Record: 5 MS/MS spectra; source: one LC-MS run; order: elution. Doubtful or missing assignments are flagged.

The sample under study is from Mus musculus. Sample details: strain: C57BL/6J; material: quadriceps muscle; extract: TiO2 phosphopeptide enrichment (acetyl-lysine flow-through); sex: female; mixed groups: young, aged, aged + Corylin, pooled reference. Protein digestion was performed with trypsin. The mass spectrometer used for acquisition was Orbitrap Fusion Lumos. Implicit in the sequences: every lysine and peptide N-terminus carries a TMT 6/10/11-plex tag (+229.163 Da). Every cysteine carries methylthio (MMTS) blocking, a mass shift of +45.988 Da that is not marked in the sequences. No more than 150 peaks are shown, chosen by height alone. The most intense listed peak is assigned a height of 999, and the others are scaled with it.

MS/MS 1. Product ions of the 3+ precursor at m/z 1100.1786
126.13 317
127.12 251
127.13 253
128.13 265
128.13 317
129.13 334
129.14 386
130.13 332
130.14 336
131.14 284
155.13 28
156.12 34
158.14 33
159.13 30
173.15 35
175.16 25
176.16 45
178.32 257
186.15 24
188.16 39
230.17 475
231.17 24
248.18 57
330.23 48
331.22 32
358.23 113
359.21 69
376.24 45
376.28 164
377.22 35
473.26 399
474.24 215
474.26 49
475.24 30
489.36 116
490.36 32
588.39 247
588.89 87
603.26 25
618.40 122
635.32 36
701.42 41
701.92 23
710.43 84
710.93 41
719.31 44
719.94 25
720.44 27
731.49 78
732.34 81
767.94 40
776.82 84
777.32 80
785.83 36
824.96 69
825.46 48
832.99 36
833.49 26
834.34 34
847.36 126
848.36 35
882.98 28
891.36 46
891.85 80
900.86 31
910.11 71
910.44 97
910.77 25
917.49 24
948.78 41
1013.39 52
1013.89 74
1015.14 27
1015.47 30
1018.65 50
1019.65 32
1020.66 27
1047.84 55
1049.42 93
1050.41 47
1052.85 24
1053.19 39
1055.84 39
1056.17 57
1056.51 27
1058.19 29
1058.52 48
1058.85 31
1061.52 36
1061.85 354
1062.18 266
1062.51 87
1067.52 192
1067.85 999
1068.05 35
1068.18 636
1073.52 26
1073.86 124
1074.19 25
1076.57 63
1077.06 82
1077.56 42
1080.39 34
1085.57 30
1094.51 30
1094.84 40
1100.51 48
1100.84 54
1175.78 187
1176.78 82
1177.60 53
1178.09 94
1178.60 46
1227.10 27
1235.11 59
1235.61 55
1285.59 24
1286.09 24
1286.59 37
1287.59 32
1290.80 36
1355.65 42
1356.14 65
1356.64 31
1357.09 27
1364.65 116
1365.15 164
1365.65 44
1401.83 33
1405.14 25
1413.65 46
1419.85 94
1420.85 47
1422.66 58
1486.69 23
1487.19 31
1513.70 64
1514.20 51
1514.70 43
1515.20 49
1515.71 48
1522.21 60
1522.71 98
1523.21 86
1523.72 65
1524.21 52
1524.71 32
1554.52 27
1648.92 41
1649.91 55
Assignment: QN[Deamidated]GS[Phospho]NDSDRYSDNDEDSKIELK selected as M+1
Assignment confidence: more likely than not, 80%
Alternative assignments: Q[Deamidated]NGS[Phospho]NDSDRYSDNDEDSKIELK selected as M+1 (less likely, 5%); something unlisted (less likely, 15%)
Labelled peaks (top candidate): tag reporter at 126.13, tag reporter at 127.12, tag reporter at 127.13, tag reporter at 128.13, tag reporter at 128.13, tag reporter at 129.13, tag reporter at 129.14, tag reporter at 130.13, tag reporter at 130.14, tag reporter at 131.14, tag ion at 230.17, tag ion 13C at 231.17, a1+ at 330.23, b1+ at 358.23, y1+ at 376.28, b2+ at 473.26, b2+ 13C at 474.26, y2+ at 489.36, y2+ 13C at 490.36, y6++ at 588.39, y6++ 13C at 588.89, y3+ at 618.40, y8-H2O++ at 701.42, y8-H2O++ 13C at 701.92, y8++ at 710.43, y8++ 13C at 710.93, y4+ at 731.49, y9++ at 767.94, y10++ at 824.96, y10++ 13C at 825.46, y12-NH3++ at 917.49, y14-H2O++ at 1076.57, y14-H2O++ 13C at 1077.06, y14-H2O++ 13C2 at 1077.56, y14++ at 1085.57, y6+ at 1175.78, y6+ 13C at 1176.78, y16-H2O++ at 1177.60, y16-NH3++ at 1178.09, y16-NH3++ 13C at 1178.60, y17-H2O++ at 1235.11, y17-H2O++ 13C at 1235.61, y7+ at 1290.80, y8-H2O+ at 1401.83, y8+ at 1419.85, y8+ 13C at 1420.85, y10+ at 1648.92, y10+ 13C at 1649.91

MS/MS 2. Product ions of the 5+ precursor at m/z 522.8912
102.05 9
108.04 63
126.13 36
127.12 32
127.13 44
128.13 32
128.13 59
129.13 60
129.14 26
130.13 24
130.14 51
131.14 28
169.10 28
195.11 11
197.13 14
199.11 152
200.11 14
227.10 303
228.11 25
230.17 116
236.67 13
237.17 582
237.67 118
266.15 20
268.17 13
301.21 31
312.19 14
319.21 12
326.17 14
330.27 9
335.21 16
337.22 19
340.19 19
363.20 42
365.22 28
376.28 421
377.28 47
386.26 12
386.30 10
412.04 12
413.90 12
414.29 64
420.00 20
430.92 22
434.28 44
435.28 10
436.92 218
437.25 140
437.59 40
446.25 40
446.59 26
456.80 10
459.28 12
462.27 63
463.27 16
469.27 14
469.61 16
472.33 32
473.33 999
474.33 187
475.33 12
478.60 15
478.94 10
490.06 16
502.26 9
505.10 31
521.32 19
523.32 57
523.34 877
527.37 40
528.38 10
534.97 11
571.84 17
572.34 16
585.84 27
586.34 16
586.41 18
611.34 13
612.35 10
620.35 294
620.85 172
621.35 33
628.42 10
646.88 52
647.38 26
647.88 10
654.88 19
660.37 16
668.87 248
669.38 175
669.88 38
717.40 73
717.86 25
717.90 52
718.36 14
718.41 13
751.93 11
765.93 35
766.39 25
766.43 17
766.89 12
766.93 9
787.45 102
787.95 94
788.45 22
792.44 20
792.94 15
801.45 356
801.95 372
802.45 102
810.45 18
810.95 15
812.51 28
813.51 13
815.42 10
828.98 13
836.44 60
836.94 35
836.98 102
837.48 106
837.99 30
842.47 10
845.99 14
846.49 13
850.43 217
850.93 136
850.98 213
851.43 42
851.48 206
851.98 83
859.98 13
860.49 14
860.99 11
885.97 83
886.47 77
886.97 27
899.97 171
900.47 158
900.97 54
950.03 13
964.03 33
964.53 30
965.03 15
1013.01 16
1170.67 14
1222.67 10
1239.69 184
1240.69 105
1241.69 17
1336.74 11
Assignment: AIITQREES[Phospho]PPPAVPEIPK
Assignment confidence: almost certain, 99%
Labelled peaks: imm(E) at 102.05, tag reporter at 126.13, tag reporter at 127.12, tag reporter at 127.13, tag reporter at 128.13, tag reporter at 128.13, tag reporter at 129.13, tag reporter at 129.14, tag reporter at 130.13, tag reporter at 130.14, tag reporter at 131.14, internal-PA at 169.10, internal-PP at 195.11, internal-VP at 197.13, internal-PE-CO at 199.11, internal-PE-CO 13C at 200.11, internal-PE at 227.10, internal-PE 13C at 228.11, tag ion at 230.17, y2++ at 237.17, y2++ 13C at 237.67, internal-PPA at 266.15, internal-PAV at 268.17, b1+ at 301.21, internal-VPE at 326.17, internal-PEI at 340.19, internal-PPPA at 363.20, internal-PPAV at 365.22, y1+ at 376.28, y1+ 13C at 377.28, a2+ at 386.30, b2+ at 414.29, b6++ at 456.80, internal-PPPAV at 462.27, internal-PPPAV 13C at 463.27, y2+ at 473.33, y2+ 13C at 474.33, y2+ 13C2 at 475.33, b3+ at 527.37, b3+ 13C at 528.38, b8++ at 585.84, b8++ 13C at 586.34, y3+ at 586.41, b9-H3PO4++ at 620.35, b9-H3PO4++ 13C at 620.85, b9-H3PO4++ 13C2 at 621.35, b4+ at 628.42, b10-H3PO4++ at 668.87, b10-H3PO4++ 13C at 669.38, b10-H3PO4++ 13C2 at 669.88, b11-H3PO4++ at 717.40, b10++ at 717.86, b11-H3PO4++ 13C at 717.90, b10++ 13C at 718.36, b11-H3PO4++ 13C2 at 718.41, b12-H3PO4++ at 765.93, b11++ at 766.39, b12-H3PO4++ 13C at 766.43, b11++ 13C at 766.89, b12-H3PO4++ 13C2 at 766.93, b13-H3PO4++ at 801.45, b13-H3PO4++ 13C at 801.95, b13-H3PO4++ 13C2 at 802.45, y5+ at 812.51, y5+ 13C at 813.51, b13++ at 850.43, b13++ 13C at 850.93, b14-H3PO4++ at 850.98, b13++ 13C2 at 851.43, b14-H3PO4++ 13C at 851.48, b14-H3PO4++ 13C2 at 851.98, b14++ at 899.97, b14++ 13C at 900.47, b14++ 13C2 at 900.97, b16-H3PO4++ at 964.03, b16-H3PO4++ 13C at 964.53, b16-H3PO4++ 13C2 at 965.03, b16++ at 1013.01, b8+ at 1170.67, b9-H3PO4+ at 1239.69, b9-H3PO4+ 13C at 1240.69, b9-H3PO4+ 13C2 at 1241.69, b10-H3PO4+ at 1336.74

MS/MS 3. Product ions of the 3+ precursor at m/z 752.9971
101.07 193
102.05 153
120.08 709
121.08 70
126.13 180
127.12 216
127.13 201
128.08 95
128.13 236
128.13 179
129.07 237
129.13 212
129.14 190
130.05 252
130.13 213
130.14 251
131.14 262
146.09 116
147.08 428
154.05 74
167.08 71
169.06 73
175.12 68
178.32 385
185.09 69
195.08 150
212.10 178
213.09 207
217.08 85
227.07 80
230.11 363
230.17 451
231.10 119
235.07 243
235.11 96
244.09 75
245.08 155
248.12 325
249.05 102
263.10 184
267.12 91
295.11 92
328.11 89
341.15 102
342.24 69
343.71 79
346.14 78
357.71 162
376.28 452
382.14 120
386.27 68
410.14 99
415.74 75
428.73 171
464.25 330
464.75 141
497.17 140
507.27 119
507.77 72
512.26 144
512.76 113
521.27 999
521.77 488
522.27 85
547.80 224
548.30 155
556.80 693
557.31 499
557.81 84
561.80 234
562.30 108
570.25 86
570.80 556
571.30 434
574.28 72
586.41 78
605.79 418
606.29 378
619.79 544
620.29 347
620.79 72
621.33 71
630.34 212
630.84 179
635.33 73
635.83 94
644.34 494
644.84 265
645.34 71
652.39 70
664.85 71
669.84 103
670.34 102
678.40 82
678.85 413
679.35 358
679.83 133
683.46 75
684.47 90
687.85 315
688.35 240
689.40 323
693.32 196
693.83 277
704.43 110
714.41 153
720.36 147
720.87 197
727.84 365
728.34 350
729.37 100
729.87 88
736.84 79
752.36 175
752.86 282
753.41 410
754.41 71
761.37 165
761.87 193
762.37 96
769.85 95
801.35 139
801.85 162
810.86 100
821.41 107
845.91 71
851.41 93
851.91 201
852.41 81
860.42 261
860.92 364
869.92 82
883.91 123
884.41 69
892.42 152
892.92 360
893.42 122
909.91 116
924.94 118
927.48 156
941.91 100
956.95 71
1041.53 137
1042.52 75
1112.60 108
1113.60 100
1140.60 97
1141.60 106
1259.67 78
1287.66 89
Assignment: RAGAEGS[Phospho]SNVFSM[Oxidation]FDQTQ
Assignment confidence: about even, 55%
Alternative assignments: RAGAEGSS[Phospho]NVFSM[Oxidation]FDQTQ (about even, 45%)
The doubt is over which residue is modified.
Labelled peaks (top candidate): imm(Q) at 101.07, imm(E) at 102.05, imm(F) at 120.08, imm(F) 13C at 121.08, tag reporter at 126.13, tag reporter at 127.12, tag reporter at 127.13, tag reporter at 128.13, tag reporter at 128.13, y1-H2O+ at 129.07, tag reporter at 129.13, tag reporter at 129.14, tag reporter at 130.13, tag reporter at 130.14, tag reporter at 131.14, y1+ at 147.08, y2-H2O+ at 230.11, tag ion at 230.17, y2-NH3+ at 231.10, y2+ at 248.12, b5++ at 357.71, internal-FSM[Oxidation] at 382.14, b1+ at 386.27, internal-M[Oxidation]FD at 410.14, b8-H3PO4++ at 464.25, b8-H3PO4++ 13C at 464.75, internal-SM[Oxidation]FD at 497.17, b9-H3PO4++ at 521.27, b9-H3PO4++ 13C at 521.77, b9-H3PO4++ 13C2 at 522.27, b9++ at 570.25, b10-H3PO4++ at 570.80, b10-H3PO4++ 13C at 571.30, b10++ at 619.79, b10++ 13C at 620.29, b10++ 13C2 at 620.79, b11-H3PO4++ at 644.34, b11-H3PO4++ 13C at 644.84, b11-H3PO4++ 13C2 at 645.34, b12-H3PO4++ at 687.85, b12-H3PO4++ 13C at 688.35, b11++ at 693.32, b11++ 13C at 693.83, b5+ at 714.41, b12-H2O++ at 727.84, b12-H2O++ 13C at 728.34, b12++ at 736.84, b13-H3PO4++ at 761.37, b13-H3PO4++ 13C at 761.87, b13-H3PO4++ 13C2 at 762.37, b13-H2O++ at 801.35, b13-H2O++ 13C at 801.85, b15-H3PO4++ at 892.42, b8-H3PO4+ at 927.48, b9-H3PO4+ at 1041.53, b9-H3PO4+ 13C at 1042.52, b10-H3PO4+ at 1140.60, b10-H3PO4+ 13C at 1141.60, b11-H3PO4+ at 1287.66

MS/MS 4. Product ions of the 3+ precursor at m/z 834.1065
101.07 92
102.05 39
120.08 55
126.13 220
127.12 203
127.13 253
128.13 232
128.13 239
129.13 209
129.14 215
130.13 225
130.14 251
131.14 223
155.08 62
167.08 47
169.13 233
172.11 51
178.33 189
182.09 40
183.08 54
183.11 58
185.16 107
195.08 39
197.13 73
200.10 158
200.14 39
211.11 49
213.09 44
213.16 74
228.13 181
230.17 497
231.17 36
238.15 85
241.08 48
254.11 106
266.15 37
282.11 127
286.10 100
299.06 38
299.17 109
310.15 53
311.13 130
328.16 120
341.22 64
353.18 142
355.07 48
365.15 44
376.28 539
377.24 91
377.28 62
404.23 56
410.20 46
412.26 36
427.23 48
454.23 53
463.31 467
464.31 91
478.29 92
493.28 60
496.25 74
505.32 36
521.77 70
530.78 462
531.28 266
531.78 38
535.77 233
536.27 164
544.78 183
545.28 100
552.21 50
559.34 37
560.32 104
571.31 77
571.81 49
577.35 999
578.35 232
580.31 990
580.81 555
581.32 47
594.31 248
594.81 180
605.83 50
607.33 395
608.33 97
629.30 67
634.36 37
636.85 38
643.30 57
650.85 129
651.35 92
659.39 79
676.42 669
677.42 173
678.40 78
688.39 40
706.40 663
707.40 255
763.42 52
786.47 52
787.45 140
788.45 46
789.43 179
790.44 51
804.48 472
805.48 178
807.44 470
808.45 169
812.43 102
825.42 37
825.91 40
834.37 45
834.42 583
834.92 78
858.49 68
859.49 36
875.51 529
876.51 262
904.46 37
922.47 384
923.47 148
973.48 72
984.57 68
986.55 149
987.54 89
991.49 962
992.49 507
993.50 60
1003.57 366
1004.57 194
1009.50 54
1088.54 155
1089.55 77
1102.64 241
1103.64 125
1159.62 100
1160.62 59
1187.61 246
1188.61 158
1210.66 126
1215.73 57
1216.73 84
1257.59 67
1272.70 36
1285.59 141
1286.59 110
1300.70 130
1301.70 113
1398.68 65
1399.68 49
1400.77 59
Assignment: FTQ[Deamidated]VT[Phospho]DSPVLVQAQVNSK
Assignment confidence: highly likely, 90%
Labelled peaks: imm(Q) at 101.07, imm(F) at 120.08, tag reporter at 126.13, tag reporter at 127.12, tag reporter at 127.13, tag reporter at 128.13, tag reporter at 128.13, tag reporter at 129.13, tag reporter at 129.14, tag reporter at 130.13, tag reporter at 130.14, tag reporter at 131.14, internal-PV-CO at 169.13, internal-QA-CO at 172.11, internal-VL-CO at 185.16, internal-PV at 197.13, internal-QA at 200.10, internal-VQ-CO at 200.14, internal-VL at 213.16, internal-VQ at 228.13, tag ion at 230.17, tag ion 13C at 231.17, internal-VQA at 299.17, internal-QAQ at 328.16, internal-LVQ at 341.22, y1+ at 376.28, b1+ at 377.24, y1+ 13C at 377.28, internal-LVQA at 412.26, internal-VQAQ at 427.23, y2+ at 463.31, y2+ 13C at 464.31, b2+ at 478.29, y7-H2O++ at 493.28, y3-H2O+ at 559.34, y3-NH3+ at 560.32, y3+ at 577.35, y3+ 13C at 578.35, b3+ at 607.33, b3+ 13C at 608.33, y4-NH3+ at 659.39, y4+ at 676.42, y4+ 13C at 677.42, a4+ at 678.40, b4-H2O+ at 688.39, b4+ at 706.40, b4+ 13C at 707.40, y5-H2O+ at 786.47, y5-NH3+ at 787.45, y5-NH3+ 13C at 788.45, b5-H3PO4+ at 789.43, b5-H3PO4+ 13C at 790.44, y5+ at 804.48, y5+ 13C at 805.48, y6-NH3+ at 858.49, y6-NH3+ 13C at 859.49, y6+ at 875.51, y6+ 13C at 876.51, b6-H3PO4+ at 904.46, y7-NH3+ at 986.55, y7-NH3+ 13C at 987.54, b7-H3PO4+ at 991.49, b7-H3PO4+ 13C at 992.49, b7-H3PO4+ 13C2 at 993.50, y7+ at 1003.57, y7+ 13C at 1004.57, b8-H3PO4+ at 1088.54, b8-H3PO4+ 13C at 1089.55, y8+ at 1102.64, y8+ 13C at 1103.64, b9-H3PO4+ at 1187.61, b9-H3PO4+ 13C at 1188.61, y9+ at 1215.73, y9+ 13C at 1216.73, a9+ at 1257.59, b9+ at 1285.59, b9+ 13C at 1286.59, b10-H3PO4+ at 1300.70, b10-H3PO4+ 13C at 1301.70, b10+ at 1398.68, b10+ 13C at 1399.68

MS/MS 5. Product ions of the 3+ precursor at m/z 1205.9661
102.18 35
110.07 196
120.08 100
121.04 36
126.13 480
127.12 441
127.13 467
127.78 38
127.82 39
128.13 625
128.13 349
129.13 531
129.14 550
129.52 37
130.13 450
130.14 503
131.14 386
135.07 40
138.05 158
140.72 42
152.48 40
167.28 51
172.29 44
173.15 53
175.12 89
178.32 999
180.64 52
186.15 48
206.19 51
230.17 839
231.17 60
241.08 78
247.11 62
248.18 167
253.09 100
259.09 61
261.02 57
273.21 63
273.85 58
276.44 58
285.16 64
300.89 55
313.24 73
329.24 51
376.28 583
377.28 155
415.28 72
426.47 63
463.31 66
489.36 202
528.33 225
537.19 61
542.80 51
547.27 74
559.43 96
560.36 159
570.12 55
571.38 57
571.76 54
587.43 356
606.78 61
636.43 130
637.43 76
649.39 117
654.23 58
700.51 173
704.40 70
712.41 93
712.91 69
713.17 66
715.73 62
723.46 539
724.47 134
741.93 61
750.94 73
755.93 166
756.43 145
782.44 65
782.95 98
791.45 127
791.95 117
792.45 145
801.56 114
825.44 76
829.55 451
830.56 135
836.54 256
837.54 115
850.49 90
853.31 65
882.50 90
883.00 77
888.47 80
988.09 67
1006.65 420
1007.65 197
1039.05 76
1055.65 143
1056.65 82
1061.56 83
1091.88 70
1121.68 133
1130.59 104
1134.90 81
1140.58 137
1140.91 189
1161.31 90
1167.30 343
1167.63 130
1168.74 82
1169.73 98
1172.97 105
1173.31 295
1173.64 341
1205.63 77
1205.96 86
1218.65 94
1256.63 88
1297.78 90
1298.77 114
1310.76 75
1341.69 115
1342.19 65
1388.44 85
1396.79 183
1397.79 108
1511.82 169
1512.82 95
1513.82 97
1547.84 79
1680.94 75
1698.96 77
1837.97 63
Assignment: KIEPELEGSSAVT[Phospho]SHDSSTN[Deamidated]GLISFIK selected as M+1
Assignment confidence: highly likely, 90%
Labelled peaks: imm(H) at 110.07, imm(F) at 120.08, tag reporter at 126.13, tag reporter at 127.12, tag reporter at 127.13, tag reporter at 128.13, tag reporter at 128.13, tag reporter at 129.13, tag reporter at 129.14, tag reporter at 130.13, tag reporter at 130.14, tag reporter at 131.14, tag ion at 230.17, tag ion 13C at 231.17, internal-HD at 253.09, y1+ at 376.28, y1+ 13C at 377.28, b3++ at 415.28, y2+ at 489.36, b5++ at 528.33, a1+ at 559.43, b1+ at 587.43, y3+ at 636.43, y3+ 13C at 637.43, b7++ at 649.39, b2+ at 700.51, b9-H2O++ at 712.41, b9-H2O++ 13C at 712.91, y4+ at 723.46, y4+ 13C at 724.47, b10-H2O++ at 755.93, b10-H2O++ 13C at 756.43, b11-H2O++ at 791.45, b11-H2O++ 13C at 791.95, b11-H2O++ 13C2 at 792.45, a3+ at 801.56, b3+ at 829.55, b3+ 13C at 830.56, y5+ at 836.54, y5+ 13C at 837.54, y7+ at 1006.65, y7+ 13C at 1007.65, b5+ at 1055.65, b5+ 13C at 1056.65, y8+ at 1121.68, b6+ at 1168.74, precursor-H3PO4+++ at 1172.97, precursor-H3PO4+++ 13C at 1173.31, precursor-H3PO4+++ 13C2 at 1173.64, precursor+++ at 1205.63, precursor+++ 13C at 1205.96, b7+ at 1297.78, b7+ 13C at 1298.77, y11+ at 1396.79, y11+ 13C at 1397.79, y12+ at 1511.82, y12+ 13C at 1512.82, y12+ 13C2 at 1513.82, b12+ at 1698.96